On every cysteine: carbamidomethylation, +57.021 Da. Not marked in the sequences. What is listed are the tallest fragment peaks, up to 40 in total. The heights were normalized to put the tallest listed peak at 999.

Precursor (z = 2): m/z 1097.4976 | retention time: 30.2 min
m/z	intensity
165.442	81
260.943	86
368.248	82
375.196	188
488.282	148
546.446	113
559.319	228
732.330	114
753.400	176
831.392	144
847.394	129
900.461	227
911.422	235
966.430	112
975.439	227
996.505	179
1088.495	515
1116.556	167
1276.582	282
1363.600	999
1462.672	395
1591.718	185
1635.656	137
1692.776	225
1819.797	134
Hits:
- LMEGATEVSCSEFGHAIAER 99%
Modified residues: only the fixed ones
Formula: C91H144N26O33S2
Error: -1.1 ppm
Explained intensity: 84%
From protein: Isocitrate dehydrogenase [NADP] (icd2, A0A0D8FUQ2)
Protein positions: 378-397
Precursor neutral mass: 2192.981 Da
Residues the ladder does not order: L1-M2, E3-A5, S11-E12, G14-H15, A18-R20
Assigned peaks: [(1363.600, "y12+"), (1088.495, "parent-H2O++"), (1462.672, "y13+"), (1276.582, "y11+"), (559.319, "y5+"), (975.439, "y18++"), (900.461, "y8+"), (1692.776, "y15+"), (375.196, "y3+"), (1591.718, "y14+"), (753.400, "y7+"), (1116.556, "y10+"), (488.282, "y4+"), (831.392, "b8+"), (1635.656, "b15+"), (1819.797, "b17+"), (732.330, "b7+"), (966.430, "y18-H2O++")]

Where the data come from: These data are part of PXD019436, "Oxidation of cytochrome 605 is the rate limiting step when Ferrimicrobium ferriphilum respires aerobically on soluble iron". The sample under study is from Ferrimicrobium acidiphilum DSM 19497. Recorded for this sample: strain: DSM 19497; material: cells. Digestion enzyme: trypsin. Setup: Orbitrap Fusion, HCD.